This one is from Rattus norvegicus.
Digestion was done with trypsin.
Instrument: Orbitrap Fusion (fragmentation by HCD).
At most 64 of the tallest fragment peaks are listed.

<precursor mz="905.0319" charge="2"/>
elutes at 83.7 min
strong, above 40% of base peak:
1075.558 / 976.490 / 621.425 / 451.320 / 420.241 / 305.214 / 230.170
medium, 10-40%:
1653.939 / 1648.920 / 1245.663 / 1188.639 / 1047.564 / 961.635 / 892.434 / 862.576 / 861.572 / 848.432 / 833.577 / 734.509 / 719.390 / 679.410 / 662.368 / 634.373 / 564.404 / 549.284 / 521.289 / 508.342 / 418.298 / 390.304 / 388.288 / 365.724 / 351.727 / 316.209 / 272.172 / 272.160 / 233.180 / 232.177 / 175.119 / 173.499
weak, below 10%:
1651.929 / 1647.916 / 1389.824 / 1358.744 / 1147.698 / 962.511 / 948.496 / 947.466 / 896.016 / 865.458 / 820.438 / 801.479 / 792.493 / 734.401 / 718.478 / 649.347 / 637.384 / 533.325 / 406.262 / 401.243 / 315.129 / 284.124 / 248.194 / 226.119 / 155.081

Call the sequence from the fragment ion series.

Precursor m/z 905.0319 at 2+ works out to 1808.049 Da neutral mass.

y series, C-terminal end first, starting from the mass of water plus a proton (19.018):
y1 451.320: +432.302 = K(+304.21)
y2 564.404: +113.084 = L/I
y3 621.425: +57.021 = G
y4 734.509: +113.084 = L/I
y5 833.577: +99.068 = V
y6 961.635: +128.058 = Q
y(n) 1147.698: +186.063 = a mass that would fit W, or A + D, or E + G
y(n) 1389.824: +242.126 = a mass that would fit E + L/I
Step from the last y ion to MH+: 419.23 = D with the terminal +304.21

Start at 1.007 (a proton) and follow the b series from the N-terminus:
b1 420.241: +419.234 = D with the terminal +304.21
b2 549.284: +129.043 = E
b3 662.368: +113.084 = L/I
b4 719.390: +57.022 = G
b5 848.432: +129.042 = E
b6 976.490: +128.058 = Q
b7 1075.558: +99.068 = V
b8 1188.639: +113.081 = L/I
b9 1245.663: +57.024 = G
b10 1358.744: +113.081 = L/I
Mass difference, last b ion to MH+ minus H2O: 432.30 = K(+304.21)

The peptide comes out as [TMTpro]-DELGEQVLGLK[TMTpro], calculated mass 1808.054 Da. These steps cannot tell L from I.

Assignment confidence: 99%
Fragment matches: 451.320 = y1 +K[TMTpro], 564.404 = y2 +L, 621.425 = y3 +G, 734.509 = y4 +L, 833.577 = y5 +V, 961.635 = y6 +Q, 1147.698 = y8 +GE, 1389.824 = y10 +EL, 420.241 = b1 +[TMTpro]-D, 549.284 = b2 +E, 662.368 = b3 +L, 719.390 = b4 +G, 848.432 = b5 +E, 976.490 = b6 +Q, 1075.558 = b7 +V, 1188.639 = b8 +L, 1245.663 = b9 +G, 1358.744 = b10 +L, 521.289 = a2, 634.373 = a3, 820.438 = a5, 948.496 = a6, 1047.564 = a7, 315.129 = internal-GEQ, 305.214 = whole tag